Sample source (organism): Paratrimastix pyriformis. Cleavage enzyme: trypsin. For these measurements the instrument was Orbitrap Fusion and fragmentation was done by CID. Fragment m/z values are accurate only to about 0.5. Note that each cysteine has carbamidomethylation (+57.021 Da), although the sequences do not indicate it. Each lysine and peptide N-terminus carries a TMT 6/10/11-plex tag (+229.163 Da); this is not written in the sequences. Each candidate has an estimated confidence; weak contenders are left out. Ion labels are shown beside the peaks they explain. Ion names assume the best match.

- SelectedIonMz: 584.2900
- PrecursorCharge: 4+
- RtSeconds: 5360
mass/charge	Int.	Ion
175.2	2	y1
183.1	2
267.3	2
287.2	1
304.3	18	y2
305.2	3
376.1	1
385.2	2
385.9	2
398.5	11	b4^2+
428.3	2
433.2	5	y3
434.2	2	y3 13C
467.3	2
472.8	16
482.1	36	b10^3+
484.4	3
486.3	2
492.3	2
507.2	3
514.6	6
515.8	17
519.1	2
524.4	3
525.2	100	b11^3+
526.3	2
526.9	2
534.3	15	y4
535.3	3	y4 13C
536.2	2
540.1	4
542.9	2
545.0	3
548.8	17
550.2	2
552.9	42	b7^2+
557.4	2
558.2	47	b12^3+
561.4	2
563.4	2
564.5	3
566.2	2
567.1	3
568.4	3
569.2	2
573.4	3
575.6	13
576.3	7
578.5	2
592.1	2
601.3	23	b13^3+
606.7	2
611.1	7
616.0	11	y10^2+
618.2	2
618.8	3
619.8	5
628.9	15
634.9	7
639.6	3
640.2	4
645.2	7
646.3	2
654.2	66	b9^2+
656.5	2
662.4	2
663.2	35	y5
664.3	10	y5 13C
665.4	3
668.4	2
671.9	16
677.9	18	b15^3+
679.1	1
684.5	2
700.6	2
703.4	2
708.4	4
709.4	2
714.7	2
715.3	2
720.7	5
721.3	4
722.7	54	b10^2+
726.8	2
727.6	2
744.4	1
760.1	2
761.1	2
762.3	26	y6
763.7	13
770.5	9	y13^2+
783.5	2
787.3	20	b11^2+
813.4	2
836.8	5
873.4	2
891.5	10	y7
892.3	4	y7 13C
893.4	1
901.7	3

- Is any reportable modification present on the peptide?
  No, nothing to report.

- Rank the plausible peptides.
  VYFRPPDMAHEVETEER - firm

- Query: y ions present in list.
  y1, y2, y3, y4, y5, y6, y7, y10 and y13.

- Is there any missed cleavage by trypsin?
  Count: 0.

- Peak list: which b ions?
  b4, b7, b9, b10, b11, b12, b13 and b15.